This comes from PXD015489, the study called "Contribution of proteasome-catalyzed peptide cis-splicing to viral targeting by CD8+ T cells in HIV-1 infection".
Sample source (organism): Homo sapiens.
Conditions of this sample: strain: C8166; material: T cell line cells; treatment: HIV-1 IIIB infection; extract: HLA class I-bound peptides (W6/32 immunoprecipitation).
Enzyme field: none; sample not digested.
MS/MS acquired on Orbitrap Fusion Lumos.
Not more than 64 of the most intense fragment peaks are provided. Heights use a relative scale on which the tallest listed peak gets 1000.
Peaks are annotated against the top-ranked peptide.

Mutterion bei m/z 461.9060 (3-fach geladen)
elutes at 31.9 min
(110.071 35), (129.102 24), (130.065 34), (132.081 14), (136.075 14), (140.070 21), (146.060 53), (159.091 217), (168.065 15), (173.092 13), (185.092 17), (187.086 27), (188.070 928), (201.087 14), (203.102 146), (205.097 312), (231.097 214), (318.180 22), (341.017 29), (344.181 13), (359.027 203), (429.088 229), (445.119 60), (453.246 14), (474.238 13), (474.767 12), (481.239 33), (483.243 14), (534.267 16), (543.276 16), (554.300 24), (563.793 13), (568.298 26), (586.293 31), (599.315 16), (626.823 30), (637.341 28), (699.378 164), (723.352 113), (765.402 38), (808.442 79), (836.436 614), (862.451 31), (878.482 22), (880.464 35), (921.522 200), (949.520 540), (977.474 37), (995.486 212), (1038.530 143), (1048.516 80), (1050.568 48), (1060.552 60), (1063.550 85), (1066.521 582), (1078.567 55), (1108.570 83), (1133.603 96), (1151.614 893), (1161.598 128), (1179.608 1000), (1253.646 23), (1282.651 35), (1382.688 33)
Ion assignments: 205.097 -> y1 +W; 318.180 -> y2 +L; 1282.651 -> y10; 231.097 -> b2 +TE; 344.181 -> b3 +I; 481.239 -> b4 +H; 637.341 -> b5 +R; 880.464 -> b7 +KD; 995.486 -> b8 +D; 1066.521 -> b9 +A; 1179.608 -> b10 +L; 187.086 -> y1-H2O; 568.298 -> y9-H2O++; 862.451 -> b7-H2O; 977.474 -> b8-H2O; 1048.516 -> b9-H2O; 1161.598 -> b10-H2O; 203.102 -> a2; 453.246 -> a4; 1038.530 -> a9; 1151.614 -> a10; 110.071 -> immonium H; 159.091 -> immonium W
What it could be: {"TEIHRKDDALW": "firm, 99%"}
Calculated monoisotopic mass: 1382.6943 Da
Precursor error: +1.4 ppm
Matched intensity: 51%
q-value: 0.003
Protein match: Zinc finger protein ZFPM1 (ZFPM1, Q8IX07)
Protein positions: 163-173
Taxon: Homo sapiens
Residues whose order the peaks leave open: K6-D7